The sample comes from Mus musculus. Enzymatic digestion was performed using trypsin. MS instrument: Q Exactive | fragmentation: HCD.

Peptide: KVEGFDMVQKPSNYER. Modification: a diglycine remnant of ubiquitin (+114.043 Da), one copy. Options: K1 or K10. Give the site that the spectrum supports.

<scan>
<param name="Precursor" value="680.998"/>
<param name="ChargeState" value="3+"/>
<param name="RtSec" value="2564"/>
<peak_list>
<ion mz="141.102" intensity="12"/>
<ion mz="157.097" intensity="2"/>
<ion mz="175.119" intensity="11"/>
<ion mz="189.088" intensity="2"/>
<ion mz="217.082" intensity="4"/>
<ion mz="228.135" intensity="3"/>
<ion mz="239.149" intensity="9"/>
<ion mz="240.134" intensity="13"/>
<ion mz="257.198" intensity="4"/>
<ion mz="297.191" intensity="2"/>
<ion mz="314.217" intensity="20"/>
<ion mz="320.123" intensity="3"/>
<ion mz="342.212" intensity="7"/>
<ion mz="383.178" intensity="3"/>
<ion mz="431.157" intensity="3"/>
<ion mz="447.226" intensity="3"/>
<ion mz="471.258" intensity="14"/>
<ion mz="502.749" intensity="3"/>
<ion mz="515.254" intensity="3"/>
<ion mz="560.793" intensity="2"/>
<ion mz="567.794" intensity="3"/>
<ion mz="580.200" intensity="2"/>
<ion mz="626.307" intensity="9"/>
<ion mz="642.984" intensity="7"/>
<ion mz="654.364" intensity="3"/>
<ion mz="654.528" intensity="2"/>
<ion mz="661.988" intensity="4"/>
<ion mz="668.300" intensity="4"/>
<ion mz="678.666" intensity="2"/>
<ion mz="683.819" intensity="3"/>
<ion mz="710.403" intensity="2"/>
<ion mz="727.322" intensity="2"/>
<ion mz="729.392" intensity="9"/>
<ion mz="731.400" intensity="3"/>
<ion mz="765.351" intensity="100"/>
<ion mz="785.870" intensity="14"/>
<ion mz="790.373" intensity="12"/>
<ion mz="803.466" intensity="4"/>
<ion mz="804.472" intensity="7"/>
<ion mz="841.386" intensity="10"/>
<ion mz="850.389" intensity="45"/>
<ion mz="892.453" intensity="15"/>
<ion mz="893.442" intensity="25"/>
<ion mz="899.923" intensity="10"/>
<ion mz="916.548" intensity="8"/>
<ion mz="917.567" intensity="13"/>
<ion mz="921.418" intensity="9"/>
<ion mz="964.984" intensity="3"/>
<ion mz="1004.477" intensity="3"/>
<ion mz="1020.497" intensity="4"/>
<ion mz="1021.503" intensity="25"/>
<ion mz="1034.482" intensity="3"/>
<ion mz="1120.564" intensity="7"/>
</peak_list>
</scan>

Agreement with y14^2+ at 850.389, y7 at 893.442 and y8 at 1021.503 is found for K1 but not for K10. The location is K1: K(gg)VEGFDMVQKPSNYER.

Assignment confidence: confident, 99%
Ion assignments: 175.119 y1 +R, 668.300 y5, 765.351 y6 +P, 383.178 y6^2+, 893.442 y7 +K, 447.226 y7^2+, 1021.503 y8 +Q, 1120.564 y9 +V, 560.793 y9^2+, 626.307 y10^2+ +M, 683.819 y11^2+ +D, 785.870 y13^2+ +GF, 850.389 y14^2+ +E, 899.923 y15^2+ +V, 342.212 b2 +K(gg)V, 471.258 b3 +E, 790.373 b6 +GFD, 921.418 b7 +M, 1020.497 b8 +V, 1004.477 y8-17, 502.749 y8-17^2+, 841.386 y14-18^2+, 314.217 a2, 228.135 internal-VQ, 320.123 internal-GFD